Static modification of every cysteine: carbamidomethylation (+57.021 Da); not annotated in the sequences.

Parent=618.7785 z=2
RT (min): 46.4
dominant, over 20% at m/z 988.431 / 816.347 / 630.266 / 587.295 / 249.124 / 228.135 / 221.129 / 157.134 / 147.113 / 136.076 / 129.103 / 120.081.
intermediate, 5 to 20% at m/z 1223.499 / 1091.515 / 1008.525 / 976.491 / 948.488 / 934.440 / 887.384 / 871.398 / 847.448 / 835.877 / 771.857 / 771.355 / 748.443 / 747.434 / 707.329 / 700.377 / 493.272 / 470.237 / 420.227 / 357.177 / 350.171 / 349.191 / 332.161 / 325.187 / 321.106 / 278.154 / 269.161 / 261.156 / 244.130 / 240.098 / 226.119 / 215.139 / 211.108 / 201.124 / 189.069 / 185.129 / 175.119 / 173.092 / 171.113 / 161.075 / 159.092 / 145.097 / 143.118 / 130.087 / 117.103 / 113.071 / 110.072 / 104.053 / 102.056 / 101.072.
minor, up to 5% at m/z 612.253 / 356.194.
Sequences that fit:
1) TFTAWCNSHL (prob. 0.99)
PTMs: only the fixed ones
Elemental formula: C55H77N15O16S
Precursor error: +2.5 ppm
Bonds covered: 7 of 9
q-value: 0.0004
Protein match: Alpha-actinin-1-like (LOC116297027, A0A6P8HXB0)
Protein positions: 32-41
Assignments:
imm H	110.072
imm F	120.081
imm W	159.092
a2	221.129
b2	249.124
y2	269.161
b3-H2O	332.161
b3	350.171
y3	356.194
y4	470.237
y5-H2O	612.253
y5	630.266
y6	816.347
y7	887.384
y8	988.431

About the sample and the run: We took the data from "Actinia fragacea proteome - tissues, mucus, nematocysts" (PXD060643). Organism of origin: Actinia fragacea. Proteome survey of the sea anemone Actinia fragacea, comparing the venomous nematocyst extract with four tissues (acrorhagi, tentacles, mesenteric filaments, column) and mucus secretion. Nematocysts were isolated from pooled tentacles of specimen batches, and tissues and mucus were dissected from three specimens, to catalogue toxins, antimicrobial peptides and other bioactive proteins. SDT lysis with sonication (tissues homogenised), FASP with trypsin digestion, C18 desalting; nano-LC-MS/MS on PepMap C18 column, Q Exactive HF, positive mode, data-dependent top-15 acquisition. Sample conditions: extract: SDT buffer protein extract, trypsin digest. Peptides were generated by digestion with trypsin. The instrument was Q Exactive HF, and the fragmentation method was HCD.